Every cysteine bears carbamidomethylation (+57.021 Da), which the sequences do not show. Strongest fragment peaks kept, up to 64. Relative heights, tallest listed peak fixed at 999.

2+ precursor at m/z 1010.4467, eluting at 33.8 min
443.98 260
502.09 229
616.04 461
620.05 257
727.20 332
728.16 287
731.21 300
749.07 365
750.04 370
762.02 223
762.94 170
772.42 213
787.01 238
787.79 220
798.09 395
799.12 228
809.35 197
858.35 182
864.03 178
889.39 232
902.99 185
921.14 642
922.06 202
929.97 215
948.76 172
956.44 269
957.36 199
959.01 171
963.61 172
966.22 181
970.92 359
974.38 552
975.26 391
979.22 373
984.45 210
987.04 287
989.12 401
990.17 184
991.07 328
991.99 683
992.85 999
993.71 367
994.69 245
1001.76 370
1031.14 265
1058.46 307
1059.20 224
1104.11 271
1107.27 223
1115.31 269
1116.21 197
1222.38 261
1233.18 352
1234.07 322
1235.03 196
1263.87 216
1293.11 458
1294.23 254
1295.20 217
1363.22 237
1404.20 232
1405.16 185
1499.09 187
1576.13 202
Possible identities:
1) FGQTSHETTGGWDTAPDGR: 50%
2) anything else: 50%
Assigned peaks: 443.98 y4, 616.04 y6, 731.21 y7, 750.04 y14 2+, 787.01 b7, 974.38 y9, 975.26 y9 isotope, 989.12 b9, 990.17 b9 isotope, 1031.14 y10, 1115.31 y11-NH3, 1116.21 y11-NH3 isotope, 1233.18 y12, 1234.07 y12 isotope, 1404.20 b13, 1405.16 b13 isotope

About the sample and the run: Untargeted LC-MS runs of samples labelled Opuntia (prickly pear cactus), in two groups coded E and EndoR that were acquired on different occasions. Digestion: trypsin. MS/MS fragmentation: CID. Fragment m/z values are accurate only to about 0.5.